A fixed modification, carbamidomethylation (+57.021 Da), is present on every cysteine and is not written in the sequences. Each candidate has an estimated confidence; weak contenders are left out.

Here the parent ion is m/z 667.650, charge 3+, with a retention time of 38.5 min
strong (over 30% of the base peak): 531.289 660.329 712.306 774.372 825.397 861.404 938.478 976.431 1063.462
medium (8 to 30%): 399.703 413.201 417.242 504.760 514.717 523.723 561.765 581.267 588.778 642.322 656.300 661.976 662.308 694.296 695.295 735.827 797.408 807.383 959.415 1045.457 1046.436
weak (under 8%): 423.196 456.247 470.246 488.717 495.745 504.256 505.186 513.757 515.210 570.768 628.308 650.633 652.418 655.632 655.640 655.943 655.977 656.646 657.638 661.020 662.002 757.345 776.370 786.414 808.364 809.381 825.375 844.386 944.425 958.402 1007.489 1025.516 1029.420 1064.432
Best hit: ENSHIMLISDSNENELR
Estimated confidence: confident, 99%
Modifications: none
Chemical formula: C81H133N25O32S
Monoisotopic mass: 1999.9269 Da
Intensity explained: 78%
Bonds covered: 10 of 16
Organism: Candidatus Lokiarchaeum
Measured neutral mass: 1999.928 Da
Order taken from the database: E1-I5, E15-R17
What each peak is:
y3 417.242
y4 531.289
y5 660.329
y6 774.372
y7 861.404
y8 976.431
y8^2 488.717
y9 1063.462
y10^2 588.778
b5 581.267
b6 712.306
b7 825.397
b7^2 413.201
b8 938.478
b9 1025.516
b10^2 570.768
b13^2 735.827
y5-18 642.322
y6-17 757.345
y7-17 844.386
y8-17 959.415
y9-18 1045.457
y9-17 1046.436
y9-17^2 523.723
b6-18 694.296
b7-18 807.383
b7-17 808.364
b9-18 1007.489
b9-18^2 504.256
b10-18^2 561.765
b12-18^2 662.308
precursor-17^3 661.976
b9-18^2 isotope 504.760

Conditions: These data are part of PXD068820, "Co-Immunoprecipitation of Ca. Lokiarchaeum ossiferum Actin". Biological source: Candidatus Lokiarchaeum ossiferum. The digest was prepared with trypsin. Data acquired on timsTOF HT.